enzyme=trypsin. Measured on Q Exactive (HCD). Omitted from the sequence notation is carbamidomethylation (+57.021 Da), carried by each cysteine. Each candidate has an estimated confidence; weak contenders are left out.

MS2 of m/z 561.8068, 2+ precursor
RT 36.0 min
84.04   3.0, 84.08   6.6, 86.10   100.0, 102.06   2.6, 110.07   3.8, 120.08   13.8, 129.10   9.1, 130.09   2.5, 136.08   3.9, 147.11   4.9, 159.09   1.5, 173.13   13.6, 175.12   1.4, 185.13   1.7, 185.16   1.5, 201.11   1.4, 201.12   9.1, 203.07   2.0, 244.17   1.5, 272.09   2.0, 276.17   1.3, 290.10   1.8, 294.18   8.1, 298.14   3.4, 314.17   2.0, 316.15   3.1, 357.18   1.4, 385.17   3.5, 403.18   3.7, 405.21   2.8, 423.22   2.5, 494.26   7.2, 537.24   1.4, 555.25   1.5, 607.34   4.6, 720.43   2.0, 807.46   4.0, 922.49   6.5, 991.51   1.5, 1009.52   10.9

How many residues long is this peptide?
Residues: 10.

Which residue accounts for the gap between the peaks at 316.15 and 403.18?
The match is serine (S): gap 87.03, residue mass 87.03.

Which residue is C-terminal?
K = lysine.

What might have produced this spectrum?
ISDSLIAEFK - firm

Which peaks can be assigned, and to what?
imm E-H2O: 84.04
imm K-NH3: 84.08
imm L/I: 86.10
imm E: 102.06
imm F: 120.08
y1-H2O: 129.10
y1-NH3: 130.09
y1: 147.11
a2: 173.13
internal IA: 185.13
b2: 201.12
internal SD: 203.07
internal SDS-H2O: 272.09
y2-H2O: 276.17
internal SDS: 290.10
y2: 294.18
b3-H2O: 298.14
internal IAE: 314.17
b3: 316.15
b4-H2O: 385.17
b4: 403.18
y3-H2O: 405.21
y3: 423.22
y4: 494.26
y5: 607.34
y6: 720.43
y7: 807.46
y8: 922.49
y9-H2O: 991.51
y9: 1009.52

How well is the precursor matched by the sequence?
Expected m/z 561.8057; deviation +2.0 ppm.